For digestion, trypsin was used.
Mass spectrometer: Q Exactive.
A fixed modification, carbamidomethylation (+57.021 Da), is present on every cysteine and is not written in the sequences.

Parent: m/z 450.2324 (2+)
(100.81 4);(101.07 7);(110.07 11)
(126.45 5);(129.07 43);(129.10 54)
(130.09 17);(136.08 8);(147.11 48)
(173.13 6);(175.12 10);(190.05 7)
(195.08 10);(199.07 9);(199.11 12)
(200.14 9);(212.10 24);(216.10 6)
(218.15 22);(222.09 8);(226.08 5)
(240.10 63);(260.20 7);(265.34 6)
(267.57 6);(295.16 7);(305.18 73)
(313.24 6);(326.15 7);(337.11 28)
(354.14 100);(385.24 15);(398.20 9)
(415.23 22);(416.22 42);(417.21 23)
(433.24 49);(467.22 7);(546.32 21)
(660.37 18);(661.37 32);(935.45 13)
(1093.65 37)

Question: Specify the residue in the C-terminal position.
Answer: K, lysine.

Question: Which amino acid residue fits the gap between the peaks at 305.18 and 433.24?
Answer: The observed gap, 128.06, agrees with the residue mass of glutamine (Q), 128.06.

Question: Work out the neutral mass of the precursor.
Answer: 898.450 Da = 2 × (m/z − 1.00728).

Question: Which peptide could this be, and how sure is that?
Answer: (pyro)-QQNLQSAK, 99%

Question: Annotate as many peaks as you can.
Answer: imm. Q 101.07, y1-H2O 129.10, y1-NH3 130.09, y1 147.11, y2-H2O 200.14, a2 212.10, int. QS 216.10, y2 218.15, b2-H2O 222.09, b2 240.10, y3 305.18, a3 326.15, b3-NH3 337.11, b3 354.14, y4-H2O 415.23, y4-NH3 416.22, y4 433.24, b4 467.22, y5 546.32, y6 660.37

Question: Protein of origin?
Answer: MIP22547p1 (Ccy-RA, A0A0D4RRR4), residues 833 to 840 (other genes whose proteins hold it: 1).

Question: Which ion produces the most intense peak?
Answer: m/z 354.14 represents b3, namely the first 3 residues (QQN), charge 1+.